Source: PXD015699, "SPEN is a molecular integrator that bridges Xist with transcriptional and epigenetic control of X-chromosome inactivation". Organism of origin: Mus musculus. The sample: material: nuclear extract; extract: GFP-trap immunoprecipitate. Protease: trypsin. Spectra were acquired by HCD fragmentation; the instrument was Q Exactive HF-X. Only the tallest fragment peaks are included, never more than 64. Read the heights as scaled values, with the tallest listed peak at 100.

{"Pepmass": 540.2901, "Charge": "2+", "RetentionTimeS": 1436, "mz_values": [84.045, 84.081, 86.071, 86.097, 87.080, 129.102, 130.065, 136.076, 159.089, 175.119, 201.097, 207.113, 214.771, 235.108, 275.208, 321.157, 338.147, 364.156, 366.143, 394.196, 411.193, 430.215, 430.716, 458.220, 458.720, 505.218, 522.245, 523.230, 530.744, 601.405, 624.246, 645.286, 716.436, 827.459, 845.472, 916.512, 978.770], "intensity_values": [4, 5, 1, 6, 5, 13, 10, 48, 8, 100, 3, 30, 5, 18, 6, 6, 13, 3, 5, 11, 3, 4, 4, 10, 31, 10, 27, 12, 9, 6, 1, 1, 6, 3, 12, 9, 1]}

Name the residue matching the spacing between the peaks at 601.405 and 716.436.
The spacing comes out at 115.031. That corresponds to aspartate (D), residue mass 115.027.

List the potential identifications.
YAEDVGAVKK
Estimated confidence: 99%

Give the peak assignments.
84.045 = immonium E-H2O; 84.081 = immonium K-NH3; 129.102 = y1-H2O; 136.076 = immonium Y; 207.113 = a2; 235.108 = b2; 275.208 = y2; 364.156 = b3; 458.720 = b9-NH3 2+; 601.405 = y6; 716.436 = y7; 827.459 = y8-H2O; 845.472 = y8; 916.512 = y9